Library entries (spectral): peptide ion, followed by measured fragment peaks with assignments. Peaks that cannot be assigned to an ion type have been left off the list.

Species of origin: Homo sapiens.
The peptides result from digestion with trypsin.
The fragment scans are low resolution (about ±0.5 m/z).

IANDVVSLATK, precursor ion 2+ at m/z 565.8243
1017.56; 21.19 = y10
947.61; 12.59 = y9 M+1
946.55; 77.25 = y9
832.50; 22.42 = y8
717.39; 37.67 = y7
682.25; 8.77 = b7-NH3
619.35; 11.63 = y6 M+1
618.32; 100.00 = y6
612.36; 12.27 = b6
595.26; 12.04 = b6-NH3
556.96; 78.61 = parent-H2O(2+)
520.30; 14.44 = y5 M+1
519.30; 46.58 = y5
513.31; 32.28 = b5
496.32; 14.34 = b5-NH3
485.26; 14.20 = a5
432.34; 8.56 = y4
414.22; 13.72 = b4
319.24; 9.95 = y3
185.05; 8.61 = b2
Certainty: almost certain, 99%